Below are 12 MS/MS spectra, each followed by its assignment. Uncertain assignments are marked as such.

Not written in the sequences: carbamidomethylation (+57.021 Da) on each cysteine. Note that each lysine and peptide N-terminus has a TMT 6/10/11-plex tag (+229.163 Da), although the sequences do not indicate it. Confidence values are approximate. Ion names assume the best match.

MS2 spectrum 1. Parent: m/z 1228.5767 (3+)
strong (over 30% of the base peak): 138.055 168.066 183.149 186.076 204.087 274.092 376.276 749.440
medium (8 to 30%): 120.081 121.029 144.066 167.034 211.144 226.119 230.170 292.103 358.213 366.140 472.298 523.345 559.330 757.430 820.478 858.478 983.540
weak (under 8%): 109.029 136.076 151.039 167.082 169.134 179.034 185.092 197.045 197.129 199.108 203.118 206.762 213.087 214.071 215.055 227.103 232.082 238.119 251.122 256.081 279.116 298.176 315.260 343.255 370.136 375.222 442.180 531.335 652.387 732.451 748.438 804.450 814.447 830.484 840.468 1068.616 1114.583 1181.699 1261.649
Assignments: no ion series assigned
Peptide call: unknown

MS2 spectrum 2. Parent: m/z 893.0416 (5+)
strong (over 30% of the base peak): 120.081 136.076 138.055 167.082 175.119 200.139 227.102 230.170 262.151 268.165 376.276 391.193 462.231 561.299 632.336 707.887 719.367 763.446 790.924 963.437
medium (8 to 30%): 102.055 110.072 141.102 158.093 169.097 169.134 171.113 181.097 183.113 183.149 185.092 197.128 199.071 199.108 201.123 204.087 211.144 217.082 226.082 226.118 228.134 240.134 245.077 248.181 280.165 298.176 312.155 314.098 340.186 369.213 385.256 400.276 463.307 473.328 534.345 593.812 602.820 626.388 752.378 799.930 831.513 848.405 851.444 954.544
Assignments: no ion series assigned
Peptide call: none found

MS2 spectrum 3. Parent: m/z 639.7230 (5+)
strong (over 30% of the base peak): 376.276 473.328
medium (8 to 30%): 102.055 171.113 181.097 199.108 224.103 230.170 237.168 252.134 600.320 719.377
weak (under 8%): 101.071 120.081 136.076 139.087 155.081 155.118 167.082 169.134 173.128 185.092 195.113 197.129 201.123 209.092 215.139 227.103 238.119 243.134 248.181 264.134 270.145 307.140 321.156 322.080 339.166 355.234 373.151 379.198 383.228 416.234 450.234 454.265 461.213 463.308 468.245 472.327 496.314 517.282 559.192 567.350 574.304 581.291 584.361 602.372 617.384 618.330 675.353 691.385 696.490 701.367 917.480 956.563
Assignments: no ion series assigned
Peptide call: no reliable match

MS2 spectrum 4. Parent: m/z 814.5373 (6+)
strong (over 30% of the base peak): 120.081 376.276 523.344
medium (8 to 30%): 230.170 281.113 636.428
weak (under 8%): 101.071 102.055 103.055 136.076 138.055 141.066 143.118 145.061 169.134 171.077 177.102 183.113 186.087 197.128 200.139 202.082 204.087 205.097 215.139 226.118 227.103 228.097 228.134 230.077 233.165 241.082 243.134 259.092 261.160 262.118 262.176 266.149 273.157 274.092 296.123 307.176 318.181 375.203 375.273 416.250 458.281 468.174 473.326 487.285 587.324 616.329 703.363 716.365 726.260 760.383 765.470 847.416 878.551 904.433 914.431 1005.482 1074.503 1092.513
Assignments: no ion series assigned
Peptide call: unidentified

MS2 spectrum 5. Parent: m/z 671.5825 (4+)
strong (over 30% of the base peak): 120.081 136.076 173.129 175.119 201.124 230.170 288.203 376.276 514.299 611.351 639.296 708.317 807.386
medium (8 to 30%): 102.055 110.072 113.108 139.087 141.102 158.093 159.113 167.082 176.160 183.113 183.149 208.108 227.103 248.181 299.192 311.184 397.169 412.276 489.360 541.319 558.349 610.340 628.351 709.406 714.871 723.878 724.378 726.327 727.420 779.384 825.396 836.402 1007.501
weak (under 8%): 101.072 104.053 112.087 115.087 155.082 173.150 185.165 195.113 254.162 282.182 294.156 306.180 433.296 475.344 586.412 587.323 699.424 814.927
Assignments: no ion series assigned
Peptide call: no confident match

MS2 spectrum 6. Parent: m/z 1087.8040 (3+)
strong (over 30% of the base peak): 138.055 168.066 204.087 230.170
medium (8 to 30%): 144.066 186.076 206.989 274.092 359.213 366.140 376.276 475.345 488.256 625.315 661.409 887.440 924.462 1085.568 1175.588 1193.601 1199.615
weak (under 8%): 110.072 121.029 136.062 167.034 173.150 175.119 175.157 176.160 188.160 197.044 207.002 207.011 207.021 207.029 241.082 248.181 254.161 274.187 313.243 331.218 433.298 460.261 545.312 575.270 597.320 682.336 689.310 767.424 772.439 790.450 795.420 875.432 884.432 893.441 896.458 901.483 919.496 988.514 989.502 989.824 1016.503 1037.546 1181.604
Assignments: no ion series assigned
Peptide call: unassigned

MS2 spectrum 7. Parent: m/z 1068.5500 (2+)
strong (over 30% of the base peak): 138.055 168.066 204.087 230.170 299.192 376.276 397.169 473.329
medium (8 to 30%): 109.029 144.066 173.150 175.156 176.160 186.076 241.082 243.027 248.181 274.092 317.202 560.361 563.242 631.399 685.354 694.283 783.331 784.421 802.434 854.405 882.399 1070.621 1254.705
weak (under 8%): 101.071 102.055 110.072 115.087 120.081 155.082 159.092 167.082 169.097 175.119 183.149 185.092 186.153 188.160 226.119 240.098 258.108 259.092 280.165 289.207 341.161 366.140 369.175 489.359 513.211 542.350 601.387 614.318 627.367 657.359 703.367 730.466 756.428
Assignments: 376.28: y1, 473.33: y2, 560.36: y3, 631.40: y4, 730.47: y5, 1070.62: y8, 1254.71: y10, 397.17: b1, 783.33: b5, 882.40: b6, 542.35: y3-H2O, 563.24: b3-H2O, 614.32: b4-H3PO4, 694.28: b4-H2O, 685.35: b5-H3PO4, 784.42: b6-H3PO4, 369.18: a1, 854.41: a6, 341.16: internal PGW, 159.09: Imm-W, 230.17: whole tag
Peptide call: S(+79.97)PSMAVPSPGWVASPK (99%)
Monoisotopic mass: 2135.0892 Da
Bond coverage: 9 of 15
Taxon: Homo sapiens

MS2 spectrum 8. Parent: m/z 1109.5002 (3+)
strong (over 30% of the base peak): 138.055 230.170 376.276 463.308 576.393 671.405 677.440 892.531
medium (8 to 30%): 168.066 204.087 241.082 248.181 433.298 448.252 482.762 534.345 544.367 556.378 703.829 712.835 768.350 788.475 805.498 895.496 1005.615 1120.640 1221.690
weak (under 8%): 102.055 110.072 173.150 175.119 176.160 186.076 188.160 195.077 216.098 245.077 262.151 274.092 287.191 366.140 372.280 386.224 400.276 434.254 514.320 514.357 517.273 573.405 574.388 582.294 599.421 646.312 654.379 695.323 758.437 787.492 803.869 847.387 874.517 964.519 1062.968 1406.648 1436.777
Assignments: no ion series assigned
Peptide call: unknown

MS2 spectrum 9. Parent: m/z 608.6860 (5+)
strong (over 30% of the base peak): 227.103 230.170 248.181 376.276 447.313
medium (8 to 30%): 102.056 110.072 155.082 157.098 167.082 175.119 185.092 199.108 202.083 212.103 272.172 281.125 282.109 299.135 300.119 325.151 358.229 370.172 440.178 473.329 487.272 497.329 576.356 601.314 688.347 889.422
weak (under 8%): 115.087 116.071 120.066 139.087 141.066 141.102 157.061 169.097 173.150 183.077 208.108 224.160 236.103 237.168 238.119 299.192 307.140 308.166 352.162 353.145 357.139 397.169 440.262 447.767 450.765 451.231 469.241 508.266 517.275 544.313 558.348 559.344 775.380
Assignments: no ion series assigned
Peptide call: none found

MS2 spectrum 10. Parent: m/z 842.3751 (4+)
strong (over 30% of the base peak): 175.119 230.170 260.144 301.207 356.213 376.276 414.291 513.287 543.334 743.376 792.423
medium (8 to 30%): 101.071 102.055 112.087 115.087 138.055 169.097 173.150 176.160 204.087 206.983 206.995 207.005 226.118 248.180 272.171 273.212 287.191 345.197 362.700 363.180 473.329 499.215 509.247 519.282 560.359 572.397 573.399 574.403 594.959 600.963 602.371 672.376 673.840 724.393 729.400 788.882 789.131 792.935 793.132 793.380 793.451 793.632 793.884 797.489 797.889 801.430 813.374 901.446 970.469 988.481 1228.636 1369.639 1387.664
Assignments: no ion series assigned
Peptide call: no confident match

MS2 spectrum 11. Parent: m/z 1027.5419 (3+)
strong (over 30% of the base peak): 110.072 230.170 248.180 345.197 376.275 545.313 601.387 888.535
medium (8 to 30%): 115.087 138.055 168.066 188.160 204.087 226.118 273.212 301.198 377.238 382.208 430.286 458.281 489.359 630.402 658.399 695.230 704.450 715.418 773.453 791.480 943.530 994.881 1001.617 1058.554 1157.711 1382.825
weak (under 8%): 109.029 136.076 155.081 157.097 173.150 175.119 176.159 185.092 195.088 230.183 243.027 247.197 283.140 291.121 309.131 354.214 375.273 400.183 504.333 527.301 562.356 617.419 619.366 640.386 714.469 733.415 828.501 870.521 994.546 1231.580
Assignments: no ion series assigned
Peptide call: not identified

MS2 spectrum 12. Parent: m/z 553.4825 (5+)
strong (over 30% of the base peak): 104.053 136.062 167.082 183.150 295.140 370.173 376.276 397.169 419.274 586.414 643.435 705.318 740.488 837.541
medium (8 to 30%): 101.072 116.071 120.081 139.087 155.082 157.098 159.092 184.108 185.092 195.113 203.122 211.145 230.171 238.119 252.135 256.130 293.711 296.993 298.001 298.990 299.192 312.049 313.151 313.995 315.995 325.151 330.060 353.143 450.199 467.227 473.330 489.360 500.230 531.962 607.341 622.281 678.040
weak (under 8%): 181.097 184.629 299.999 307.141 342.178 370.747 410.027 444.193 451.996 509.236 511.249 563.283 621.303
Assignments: no ion series assigned
Peptide call: unknown

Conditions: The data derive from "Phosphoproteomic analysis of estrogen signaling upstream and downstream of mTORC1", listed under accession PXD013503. Sample source (organism): Homo sapiens. The study examines how estrogen signaling in breast cancer cells acts upstream and downstream of mTORC1 by comparing phosphoproteomes of cells treated with estrogen alone or with estrogen plus the mTOR inhibitor rapamycin. The samples were TMT-labelled and pooled, and each run holds all conditions mixed. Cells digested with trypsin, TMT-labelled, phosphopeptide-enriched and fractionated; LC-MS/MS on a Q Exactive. Instrument for these spectra: Q Exactive.